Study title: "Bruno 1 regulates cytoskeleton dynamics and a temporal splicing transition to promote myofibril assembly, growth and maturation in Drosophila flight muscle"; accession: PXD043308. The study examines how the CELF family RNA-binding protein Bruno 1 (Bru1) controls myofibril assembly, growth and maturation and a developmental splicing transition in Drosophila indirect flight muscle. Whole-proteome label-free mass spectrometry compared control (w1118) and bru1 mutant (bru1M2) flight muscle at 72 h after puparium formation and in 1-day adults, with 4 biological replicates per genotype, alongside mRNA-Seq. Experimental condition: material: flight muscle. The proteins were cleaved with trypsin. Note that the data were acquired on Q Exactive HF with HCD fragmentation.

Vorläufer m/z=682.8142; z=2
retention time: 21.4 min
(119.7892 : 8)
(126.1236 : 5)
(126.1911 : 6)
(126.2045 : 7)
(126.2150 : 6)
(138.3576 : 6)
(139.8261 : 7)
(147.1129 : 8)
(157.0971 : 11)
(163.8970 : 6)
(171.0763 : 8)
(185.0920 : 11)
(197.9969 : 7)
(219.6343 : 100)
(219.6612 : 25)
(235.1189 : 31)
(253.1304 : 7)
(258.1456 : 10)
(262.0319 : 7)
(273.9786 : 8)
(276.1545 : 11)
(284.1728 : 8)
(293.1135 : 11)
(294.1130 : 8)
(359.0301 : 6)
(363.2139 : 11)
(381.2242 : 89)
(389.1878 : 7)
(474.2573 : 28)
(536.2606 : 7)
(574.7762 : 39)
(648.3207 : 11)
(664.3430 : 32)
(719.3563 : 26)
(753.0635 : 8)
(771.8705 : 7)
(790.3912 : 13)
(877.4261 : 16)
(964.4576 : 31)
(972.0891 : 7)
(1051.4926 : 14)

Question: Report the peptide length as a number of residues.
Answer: It has 14 residues.

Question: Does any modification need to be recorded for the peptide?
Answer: No.

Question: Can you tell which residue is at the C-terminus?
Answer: K, lysine.

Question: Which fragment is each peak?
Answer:
y1	147.1129
y2-H2O	258.1456
y2	276.1545
y4	474.2573
y12²⁺	574.7762
y6	648.3207
y7	719.3563
y8	790.3912
y9	877.4261
y10	964.4576
y11	1051.4926

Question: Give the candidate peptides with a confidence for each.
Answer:
  ESPSSSAASSPTEK	99%

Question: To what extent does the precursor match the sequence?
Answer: The error is +2.6 ppm, given a calculated m/z of 682.8124.